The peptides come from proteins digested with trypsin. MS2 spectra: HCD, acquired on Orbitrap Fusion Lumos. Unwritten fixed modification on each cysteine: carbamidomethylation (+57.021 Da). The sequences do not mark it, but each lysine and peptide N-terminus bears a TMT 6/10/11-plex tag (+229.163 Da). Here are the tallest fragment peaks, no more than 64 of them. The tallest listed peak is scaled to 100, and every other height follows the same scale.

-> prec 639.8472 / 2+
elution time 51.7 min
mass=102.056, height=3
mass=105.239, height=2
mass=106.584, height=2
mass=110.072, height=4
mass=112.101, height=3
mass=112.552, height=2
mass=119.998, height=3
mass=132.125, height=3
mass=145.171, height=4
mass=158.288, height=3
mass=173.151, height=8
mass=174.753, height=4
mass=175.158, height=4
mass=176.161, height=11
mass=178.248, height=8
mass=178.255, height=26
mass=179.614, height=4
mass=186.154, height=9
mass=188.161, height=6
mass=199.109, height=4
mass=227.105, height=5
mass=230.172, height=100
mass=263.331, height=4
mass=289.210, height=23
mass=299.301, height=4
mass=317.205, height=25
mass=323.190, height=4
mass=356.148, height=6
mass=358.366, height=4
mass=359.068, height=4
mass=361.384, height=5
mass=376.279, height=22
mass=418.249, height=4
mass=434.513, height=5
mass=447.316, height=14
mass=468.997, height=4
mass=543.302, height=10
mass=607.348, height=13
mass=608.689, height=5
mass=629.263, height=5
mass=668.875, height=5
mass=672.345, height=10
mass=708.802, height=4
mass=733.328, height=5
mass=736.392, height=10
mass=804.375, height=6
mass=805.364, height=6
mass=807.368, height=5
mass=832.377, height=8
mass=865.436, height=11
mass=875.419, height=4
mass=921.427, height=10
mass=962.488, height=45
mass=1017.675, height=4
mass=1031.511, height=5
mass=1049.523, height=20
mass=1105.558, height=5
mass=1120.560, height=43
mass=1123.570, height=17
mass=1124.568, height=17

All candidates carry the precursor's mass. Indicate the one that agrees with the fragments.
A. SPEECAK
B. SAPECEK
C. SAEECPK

A.

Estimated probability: 99%
Annotated peaks:
230.17	cleaved tag
962.49	y6
317.21	b1
289.21	a1
376.28	y1
447.32	y2
607.35	y3
865.44	y5
543.30	b3
736.39	y4
672.35	b4
832.38	b5
356.15	internal PEE
102.06	immonium E